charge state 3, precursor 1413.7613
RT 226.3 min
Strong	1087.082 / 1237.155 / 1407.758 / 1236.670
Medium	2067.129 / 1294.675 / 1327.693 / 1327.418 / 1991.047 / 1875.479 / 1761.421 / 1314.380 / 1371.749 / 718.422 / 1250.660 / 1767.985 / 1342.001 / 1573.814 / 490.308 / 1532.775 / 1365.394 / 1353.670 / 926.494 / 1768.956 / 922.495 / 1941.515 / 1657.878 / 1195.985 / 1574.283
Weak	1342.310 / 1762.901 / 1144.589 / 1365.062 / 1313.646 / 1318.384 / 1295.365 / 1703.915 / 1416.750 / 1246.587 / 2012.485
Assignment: LADLIERDRTYLAALETLDNGKPYVISYLVDLDMVLK
Conf.: tentative, 60%
Observed mass: 4238.262 Da
Fragment ions: 490.31 is y4 | 718.42 is y6 | 922.50 is b16^2 | 926.49 is b8 | 1087.08 is b19^2 | 1236.67 is b22^2 | 1407.76 is precursor-H2O^3 | 1703.92 is b30^2 | 1761.42 is b31^2 | 1767.99 is y15 | 1875.48 is b33^2 | 2067.13 is y18

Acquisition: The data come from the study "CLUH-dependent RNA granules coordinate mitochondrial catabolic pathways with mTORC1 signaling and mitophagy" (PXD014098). Source species: Mus musculus. Experimental condition: material: primary hepatocytes; genotype: liver-specific Cluh knockout. The proteins underwent trypsin digestion. The peptide ions were fragmented by HCD; the mass spectrometer was Q Exactive.